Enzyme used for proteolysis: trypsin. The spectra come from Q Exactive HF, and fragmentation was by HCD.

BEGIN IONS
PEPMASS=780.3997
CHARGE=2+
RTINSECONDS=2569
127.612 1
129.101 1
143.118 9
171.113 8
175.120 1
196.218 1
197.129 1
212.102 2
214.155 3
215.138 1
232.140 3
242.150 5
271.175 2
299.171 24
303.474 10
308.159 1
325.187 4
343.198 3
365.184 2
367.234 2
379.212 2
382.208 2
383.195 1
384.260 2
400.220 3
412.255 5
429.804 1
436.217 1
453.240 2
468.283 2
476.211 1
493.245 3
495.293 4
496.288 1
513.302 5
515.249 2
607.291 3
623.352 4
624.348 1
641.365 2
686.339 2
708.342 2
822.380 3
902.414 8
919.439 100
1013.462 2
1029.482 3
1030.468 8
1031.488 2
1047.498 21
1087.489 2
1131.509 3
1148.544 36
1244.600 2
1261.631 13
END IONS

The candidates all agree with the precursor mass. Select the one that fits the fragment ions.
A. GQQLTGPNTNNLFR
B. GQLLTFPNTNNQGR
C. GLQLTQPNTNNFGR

(C)

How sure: 99%
Interpreted peaks:
ion	m/z
y1	175.120
y2	232.140
y3	379.212
y4	493.245
y5	607.291
y6	708.342
y7	822.380
y8	919.439
y9	1047.498
y10	1148.544
y11	1261.631
b2	171.113
b3	299.171
b4	412.255
b5	513.302
b6	641.365
y8-NH3	902.414
y9-H2O	1029.482
y9-NH3	1030.468
y9-H2O++	515.249
y10-NH3	1131.509
y11-NH3	1244.600
y12-H2O++	686.339
b5-H2O	495.293
b6-H2O	623.352
a2	143.118
a3	271.175
a4	384.260
int LT-H2O	197.129
int PN	212.102
int LQ-CO	214.155
int LT	215.138
int LQ	242.150
int QLT-H2O	325.187
int QLT	343.198